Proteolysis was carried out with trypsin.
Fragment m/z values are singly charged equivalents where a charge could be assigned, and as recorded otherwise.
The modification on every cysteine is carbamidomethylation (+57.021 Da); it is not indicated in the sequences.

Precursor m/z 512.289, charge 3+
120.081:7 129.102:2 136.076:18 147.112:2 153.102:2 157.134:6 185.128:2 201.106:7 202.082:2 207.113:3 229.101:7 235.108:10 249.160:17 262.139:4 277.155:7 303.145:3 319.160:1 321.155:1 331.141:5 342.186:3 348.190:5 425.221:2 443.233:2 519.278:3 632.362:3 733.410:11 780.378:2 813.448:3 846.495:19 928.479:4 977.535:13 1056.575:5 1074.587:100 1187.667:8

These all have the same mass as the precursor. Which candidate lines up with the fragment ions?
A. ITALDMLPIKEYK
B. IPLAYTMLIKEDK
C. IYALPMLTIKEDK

C fits best. Count the b and y ions that match: 1 for A, 5 for B and 11 for C.

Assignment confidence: 99%
Annotated peaks:
| m/z | ion |
|---|---|
| 147.112 | y1 |
| 262.139 | y2 |
| 519.278 | y4 |
| 632.362 | y5 |
| 733.410 | y6 |
| 846.495 | y7 |
| 977.535 | y8 |
| 1074.587 | y9 |
| 1187.667 | y10 |
| 277.155 | b2 |
| 348.190 | b3 |
| 129.102 | y1-H2O |
| 1056.575 | y9-H2O |
| 249.160 | a2 |
| 157.134 | int. AL-CO |
| 185.128 | int. AL |
| 201.106 | int. PM-CO |
| 207.113 | int. YA-CO |
| 229.101 | int. PM |
| 235.108 | int. YA |
| 342.186 | int. LPM |
| 443.233 | int. PMLT |
| 136.076 | Y immonium |